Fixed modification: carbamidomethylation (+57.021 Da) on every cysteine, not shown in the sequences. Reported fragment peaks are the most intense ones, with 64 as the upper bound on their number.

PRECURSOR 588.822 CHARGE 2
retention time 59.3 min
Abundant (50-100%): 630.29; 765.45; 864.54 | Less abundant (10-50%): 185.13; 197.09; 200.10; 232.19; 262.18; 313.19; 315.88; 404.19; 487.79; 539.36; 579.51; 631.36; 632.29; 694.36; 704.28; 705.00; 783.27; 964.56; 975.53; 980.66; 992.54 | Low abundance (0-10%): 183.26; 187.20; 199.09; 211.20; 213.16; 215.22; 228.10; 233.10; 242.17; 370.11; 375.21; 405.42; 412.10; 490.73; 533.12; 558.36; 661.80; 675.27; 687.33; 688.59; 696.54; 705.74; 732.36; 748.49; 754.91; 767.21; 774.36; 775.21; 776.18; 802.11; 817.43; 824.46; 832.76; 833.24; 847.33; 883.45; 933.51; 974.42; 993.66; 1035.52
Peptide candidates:
#1 ALQVADGFISR, 0.99
Molecular formula: C52H85N15O16
Theoretical neutral mass: 1175.6299 Da
Bonds covered: 6 of 10
Protein's organism: Mus musculus
Measured neutral mass: 1175.629 Da
Peptide ends: one end was not made by the enzyme
Peak assignments:
  262.18 y(2)
  375.21 y(3)
  694.36 y(6)
  765.45 y(7)
  864.54 y(8)
  992.54 y(9)
  185.13 b(2)
  313.19 b(3)
  975.53 y(9)-NH3
  487.79 y(9)-H2O++
  993.66 y(9) isotope

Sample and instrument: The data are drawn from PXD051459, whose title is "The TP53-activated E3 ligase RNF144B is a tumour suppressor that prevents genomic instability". The sample was prepared from Mus musculus. The sample: material: oncogene-expressing (E1A, HRas G12V) mouse embryonic fibroblasts; genotype: control shRNA (Renilla); medium: DMEM with 10% FBS. Digest: trypsin. Fragmentation: HCD; instrument: Orbitrap Eclipse. Fragment tolerance: 0.5 m/z.